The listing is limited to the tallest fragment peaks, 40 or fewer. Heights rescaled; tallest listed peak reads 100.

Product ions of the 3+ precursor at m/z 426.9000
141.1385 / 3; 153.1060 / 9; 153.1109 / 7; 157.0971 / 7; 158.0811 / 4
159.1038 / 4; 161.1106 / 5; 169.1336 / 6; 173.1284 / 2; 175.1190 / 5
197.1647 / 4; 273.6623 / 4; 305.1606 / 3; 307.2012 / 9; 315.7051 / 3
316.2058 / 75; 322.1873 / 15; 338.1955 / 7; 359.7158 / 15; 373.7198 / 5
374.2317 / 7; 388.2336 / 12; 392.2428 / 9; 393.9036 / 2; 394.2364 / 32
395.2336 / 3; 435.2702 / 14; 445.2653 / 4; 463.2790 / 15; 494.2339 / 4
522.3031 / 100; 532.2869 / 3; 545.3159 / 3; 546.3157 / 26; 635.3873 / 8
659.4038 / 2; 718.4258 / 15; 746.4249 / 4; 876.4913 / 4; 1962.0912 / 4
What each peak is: 175.1190 (y1+) | 322.1873 (y2+) | 435.2702 (y3+) | 522.3031 (y4+) | 635.3873 (y5+) | 392.2428 (b1+) | 463.2790 (b2+) | 305.1606 (y2-NH3+) | 718.4258 (y6-H3PO4+) | 359.7158 (y6-H3PO4++) | 395.2336 (y7-H3PO4++) | 546.3157 (b3-H3PO4+) | 659.4038 (b4-H3PO4+) | 394.2364 (precursor-H3PO4+++)
Ranked matches:
* [+304.2054]-SAT[+79.9663]ISLFR - 0.99
Mods: an iTRAQ 8-plex tag on the N-terminus and phosphorylation on T3
Elemental formula: C47[13C]7H92N14[15N]O18P
Mass error: +7.3 ppm
Neutral mass: 1277.678 Da

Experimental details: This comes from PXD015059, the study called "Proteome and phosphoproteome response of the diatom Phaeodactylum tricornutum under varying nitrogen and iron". Organism: Phaeodactylum tricornutum. The sample: material: cells; fraction: fraction 2. Data were collected on LTQ Orbitrap Velos.